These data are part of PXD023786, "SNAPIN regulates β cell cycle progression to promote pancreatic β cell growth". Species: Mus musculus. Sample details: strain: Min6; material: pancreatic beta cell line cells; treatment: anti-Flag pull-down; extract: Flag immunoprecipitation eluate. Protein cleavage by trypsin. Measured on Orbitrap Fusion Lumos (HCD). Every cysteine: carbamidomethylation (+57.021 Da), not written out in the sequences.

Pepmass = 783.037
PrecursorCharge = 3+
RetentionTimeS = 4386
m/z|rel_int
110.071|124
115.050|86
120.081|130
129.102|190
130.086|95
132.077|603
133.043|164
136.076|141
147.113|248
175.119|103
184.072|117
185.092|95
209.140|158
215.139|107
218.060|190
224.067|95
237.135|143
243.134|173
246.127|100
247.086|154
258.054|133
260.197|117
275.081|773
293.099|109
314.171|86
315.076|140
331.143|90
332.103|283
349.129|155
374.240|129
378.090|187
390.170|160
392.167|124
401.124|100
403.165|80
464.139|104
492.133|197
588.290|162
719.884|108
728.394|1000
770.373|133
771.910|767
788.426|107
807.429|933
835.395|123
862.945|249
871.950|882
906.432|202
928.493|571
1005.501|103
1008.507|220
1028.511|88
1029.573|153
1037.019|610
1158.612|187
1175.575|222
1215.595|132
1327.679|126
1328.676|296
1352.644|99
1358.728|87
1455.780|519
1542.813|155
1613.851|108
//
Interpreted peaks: 147.113 (y1 +K) | 260.197 (y2 +L) | 374.240 (y3 +N) | 788.426 (y6 +REE) | 1029.573 (y8 +QL) | 1158.612 (y9 +E) | 1358.728 (y11 +SL) | 1455.780 (y12 +P) | 728.394 (y12 2+) | 1542.813 (y13 +S) | 771.910 (y13 2+) | 1613.851 (y14 +A) | 807.429 (y14 2+) | 871.950 (y15 2+ +E) | 928.493 (y16 2+ +L) | 1008.507 (y17 2+ +C) | 1037.019 (y18 2+ +G) | 275.081 (b2 +NC) | 332.103 (b3 +G) | 492.133 (b4 +C) | 129.102 (y1-H2O) | 130.086 (y1-NH3) | 719.884 (y12-NH3 2+) | 862.945 (y15-H2O 2+) | 1028.511 (y18-NH3 2+) | 258.054 (b2-NH3) | 315.076 (b3-NH3) | 247.086 (a2) | 464.139 (a4) | 185.092 (SP internal) | 218.060 (CG internal) | 243.134 (LE internal) | 314.171 (LEA internal) | 331.143 (GCL internal) | 378.090 (CGC internal) | 403.165 (CLE internal) | 133.043 (Imm-C(cam))
Rank 1: NCGCLEASPSLEQLREENLK
Estimated confidence: 99%
Other candidates: none in contention
Chemical formula: C95H159N29O36S2; Theoretical neutral mass: 2346.0944 Da; Intensity explained: 71%; Bonds covered: 14 of 19; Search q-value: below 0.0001; Neutral mass: 2346.089 Da; Order not fixed by the main ion series: N1-C2, S10-L11, Q13-L14, R15-E17
Likely also present: ITPSYVAFTPEGER (2+, m/z 783.89): 175.119 (y1) | 215.139 (b2) | 835.395 (y7) | 906.432 (y8) | 1005.501 (y9) | 1352.644 (y12)